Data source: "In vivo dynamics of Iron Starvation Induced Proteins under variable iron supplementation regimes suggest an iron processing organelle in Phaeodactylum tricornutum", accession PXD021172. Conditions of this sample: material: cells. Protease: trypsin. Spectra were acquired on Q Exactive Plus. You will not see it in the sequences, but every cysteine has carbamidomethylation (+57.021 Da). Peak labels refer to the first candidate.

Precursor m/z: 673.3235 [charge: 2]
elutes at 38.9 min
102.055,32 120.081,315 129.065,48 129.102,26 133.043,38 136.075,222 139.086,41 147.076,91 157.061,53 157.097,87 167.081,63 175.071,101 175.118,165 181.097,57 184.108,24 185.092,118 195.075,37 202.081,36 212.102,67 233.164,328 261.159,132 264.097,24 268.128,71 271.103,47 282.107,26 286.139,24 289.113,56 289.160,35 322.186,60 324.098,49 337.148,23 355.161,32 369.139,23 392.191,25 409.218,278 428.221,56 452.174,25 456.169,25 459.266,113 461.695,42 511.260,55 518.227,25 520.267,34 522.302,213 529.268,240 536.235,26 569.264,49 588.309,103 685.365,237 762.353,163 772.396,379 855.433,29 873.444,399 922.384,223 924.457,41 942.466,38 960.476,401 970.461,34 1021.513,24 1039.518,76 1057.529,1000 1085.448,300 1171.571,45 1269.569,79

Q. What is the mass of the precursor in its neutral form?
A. 1344.632 Da = 2 × (m/z − 1.00728).

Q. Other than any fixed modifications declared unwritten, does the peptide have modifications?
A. Nope.

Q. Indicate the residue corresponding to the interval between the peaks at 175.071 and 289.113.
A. Observed 114.042, residue mass 114.043, matched to asparagine (N).

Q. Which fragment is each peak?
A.
| m/z | ion |
|---|---|
| 175.12 | y1 +R |
| 322.19 | y2 +F |
| 409.22 | y3 +S |
| 522.30 | y4 +I |
| 685.37 | y5 +Y |
| 772.40 | y6 +S |
| 873.44 | y7 +T |
| 960.48 | y8 +S |
| 1057.53 | y9 +P |
| 529.27 | y9++ |
| 1171.57 | y10 +N |
| 175.07 | b2 +SS |
| 289.11 | b3 +N |
| 392.19 | y3-NH3 |
| 855.43 | y7-H2O |
| 428.22 | y7-H2O++ |
| 942.47 | y8-H2O |
| 1039.52 | y9-H2O |
| 520.27 | y9-H2O++ |
| 157.06 | b2-H2O |
| 271.10 | b3-H2O |
| 369.14 | b4-NH3 |
| 456.17 | b5-NH3 |
| 147.08 | a2 |
| 157.10 | internal PS-CO |
| 167.08 | internal PS-H2O |
| 184.11 | internal NP-CO |
| 185.09 | internal PS |
| 202.08 | internal SN |
| 212.10 | internal NP |
| 268.13 | internal PST-H2O |
| 286.14 | internal PST |
| 536.24 | internal PSTSY |
| 120.08 | immonium F |
| 136.08 | immonium Y |

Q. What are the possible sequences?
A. SSNPSTSYISFR
Probability correct: 99%

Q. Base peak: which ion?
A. Ion y9 is the peak at m/z 1057.529: the last 9 residues (PSTSYISFR), charge 1+.